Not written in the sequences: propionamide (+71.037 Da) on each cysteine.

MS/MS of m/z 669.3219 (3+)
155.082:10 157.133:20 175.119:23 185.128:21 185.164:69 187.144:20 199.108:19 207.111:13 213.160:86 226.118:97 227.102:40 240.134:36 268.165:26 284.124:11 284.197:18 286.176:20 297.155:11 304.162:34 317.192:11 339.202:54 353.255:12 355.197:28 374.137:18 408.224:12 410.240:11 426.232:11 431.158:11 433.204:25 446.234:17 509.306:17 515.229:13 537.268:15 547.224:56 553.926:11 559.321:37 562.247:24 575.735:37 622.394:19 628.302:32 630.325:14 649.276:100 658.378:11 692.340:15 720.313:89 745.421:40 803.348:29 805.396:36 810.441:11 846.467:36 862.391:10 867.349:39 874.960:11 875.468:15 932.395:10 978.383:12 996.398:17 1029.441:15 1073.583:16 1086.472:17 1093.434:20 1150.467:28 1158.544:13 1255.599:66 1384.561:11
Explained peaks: {"internal GP": 155.082, "internal LA-CO": 157.133, "y1": 175.119, "internal LA": 185.128, "a2": 185.164, "internal PE-CO": 199.108, "b2": 213.160, "internal PQ": 226.118, "internal PE": 227.102, "internal GPE": 284.124, "b3": 284.197, "internal APQ": 297.155, "y2": 304.162, "internal PQI": 339.202, "internal PEM(ox)": 374.137, "internal LAPQ": 410.240, "internal PQIS": 426.232, "internal GPEM(ox)": 431.158, "y3": 433.204, "b5": 509.306, "y9-CH4SO 2+": 515.229, "y9 2+": 547.224, "y4": 562.247, "y10 2+": 575.735, "b6": 622.394, "internal PQISFG": 630.325, "y5": 649.276, "y6": 720.313, "y7-CH4SO": 803.348, "y7": 867.349, "y8-CH4SO": 932.395, "y8-H2O": 978.383, "y8": 996.398, "y9-CH4SO": 1029.441, "y10-CH4SO": 1086.472, "y9": 1093.434, "y10": 1150.467, "y12": 1384.561}
Suggested sequence: VLAPQISFGPEM(ox)ASEEER
Assignment confidence: 0.99
Error: -1.2 ppm
Matched intensity: 67%
Bonds covered: 14 of 17
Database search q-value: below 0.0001
From protein: Ribosyldihydronicotinamide dehydrogenase [quinone] (NQO2, Q3SZT2)
Protein positions: 184-201
Taxon: Bos taurus
Precursor neutral mass: 2004.944 Da
Order not shown by the fragments: V1-L2, P4-Q5, S7-F8

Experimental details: The biological material was derived from Bos taurus. Recorded for this sample: strain: German Holstein; material: kidney cortex and medulla; medium: total mixed ration, 15% crude protein. The proteins were cleaved with trypsin. MS instrument: Q Exactive HF.